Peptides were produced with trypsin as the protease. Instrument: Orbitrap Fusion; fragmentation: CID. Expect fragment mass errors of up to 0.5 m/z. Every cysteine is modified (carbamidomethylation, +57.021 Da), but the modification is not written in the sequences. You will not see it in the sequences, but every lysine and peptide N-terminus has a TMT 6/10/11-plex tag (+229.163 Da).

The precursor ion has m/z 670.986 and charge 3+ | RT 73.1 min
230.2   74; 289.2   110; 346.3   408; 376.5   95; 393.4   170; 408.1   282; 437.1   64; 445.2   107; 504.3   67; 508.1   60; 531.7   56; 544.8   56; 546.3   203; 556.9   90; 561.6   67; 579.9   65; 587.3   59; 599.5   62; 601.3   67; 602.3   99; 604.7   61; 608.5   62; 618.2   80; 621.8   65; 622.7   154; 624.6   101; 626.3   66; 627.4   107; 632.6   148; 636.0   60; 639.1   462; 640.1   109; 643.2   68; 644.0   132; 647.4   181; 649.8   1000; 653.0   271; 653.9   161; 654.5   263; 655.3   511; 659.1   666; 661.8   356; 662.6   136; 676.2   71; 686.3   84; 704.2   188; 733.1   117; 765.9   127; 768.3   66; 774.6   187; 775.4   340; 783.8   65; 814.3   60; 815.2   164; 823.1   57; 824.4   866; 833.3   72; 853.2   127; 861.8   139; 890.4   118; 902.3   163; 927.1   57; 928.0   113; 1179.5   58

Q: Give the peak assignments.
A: [(289.2, "y3 +GGR"), (346.3, "y4 +G"), (445.2, "y5 +V"), (546.3, "y6 +T"), (647.4, "y7 +T"), (775.4, "b5"), (1179.5, "b8 +DCE"), (654.5, "b9²⁺ +Q"), (783.8, "b12²⁺ +GTT"), (833.3, "b13²⁺ +V"), (861.8, "b14²⁺ +G"), (587.3, "b3-H2O"), (824.4, "b13-H2O²⁺"), (704.2, "y14²⁺ or y8"), (890.4, "b6 or b15²⁺")]

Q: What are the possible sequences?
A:
1. M(ox)LDAVDCEQGTTVGGGR 99%

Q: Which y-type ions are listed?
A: y3, y4, y5, y6 and y7.

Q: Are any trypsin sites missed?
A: Missed sites: 0.

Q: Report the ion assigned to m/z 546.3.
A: You are looking at y6 at m/z 546.3, which corresponds to the last 6 residues (TVGGGR), charge 1+.

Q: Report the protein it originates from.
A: serine--tRNA ligase (PAPYR_8621, A0ABQ8UAB9), residues 177 to 193.